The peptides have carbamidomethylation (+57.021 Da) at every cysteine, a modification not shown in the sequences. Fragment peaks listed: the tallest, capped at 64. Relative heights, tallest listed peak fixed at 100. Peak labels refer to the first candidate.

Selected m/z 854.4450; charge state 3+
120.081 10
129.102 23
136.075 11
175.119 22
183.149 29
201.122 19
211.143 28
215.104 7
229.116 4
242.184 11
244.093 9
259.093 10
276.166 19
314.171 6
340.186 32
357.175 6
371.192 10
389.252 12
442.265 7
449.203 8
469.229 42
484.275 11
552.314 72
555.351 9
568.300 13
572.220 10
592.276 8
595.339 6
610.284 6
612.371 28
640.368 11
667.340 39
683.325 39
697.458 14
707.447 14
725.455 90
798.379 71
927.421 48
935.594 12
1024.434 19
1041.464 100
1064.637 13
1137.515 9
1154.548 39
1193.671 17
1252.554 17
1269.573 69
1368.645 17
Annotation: 175.119 = y1, 276.166 = y2, 389.252 = y3, 552.314 = y4, 667.340 = y5, 798.379 = y6, 927.421 = y7, 1041.464 = y8, 1154.548 = y9, 1269.573 = y10, 1368.645 = y11, 242.184 = b2, 442.265 = b4, 555.351 = b5, 612.371 = b6, 725.455 = b7, 935.594 = b9, 1064.637 = b10, 1193.671 = b11, 1024.434 = y8-NH3, 1137.515 = y9-NH3, 1252.554 = y10-NH3, 595.339 = b6-NH3, 707.447 = b7-H2O, 697.458 = a7, 183.149 = int. IP-CO, 201.122 = int. EV-CO, 211.143 = int. IP, 215.104 = int. VD, 229.116 = int. EV, 244.093 = int. NE, 259.093 = int. EE, 314.171 = int. AEL, 340.186 = int. PLE, 357.175 = int. LNE, 371.192 = int. AELG, 469.229 = int. PLEE, 568.300 = int. PLEEV, 683.325 = int. PLEEVD, 136.075 = Imm-Y
Peptide: LKAELGIPLEEVDLNEMDYLTR (prob. 0.99)
Chemical formula: C113H185N27O38S; Theoretical neutral mass: 2560.3095 Da; Precursor error: +1.4 ppm; Explained intensity: 92%; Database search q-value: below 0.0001; From protein: Isopentenyl-diphosphate Delta-isomerase 1 (Idi1, P58044); Residues: 112-133; Observed mass: 2560.313 Da

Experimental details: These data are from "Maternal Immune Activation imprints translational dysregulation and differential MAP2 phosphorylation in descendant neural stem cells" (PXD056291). The material is from Mus musculus. Sample conditions: material: neural stem cell line from fetal forebrain. The peptides come from proteins digested with trypsin. Note that the instrument was Q Exactive.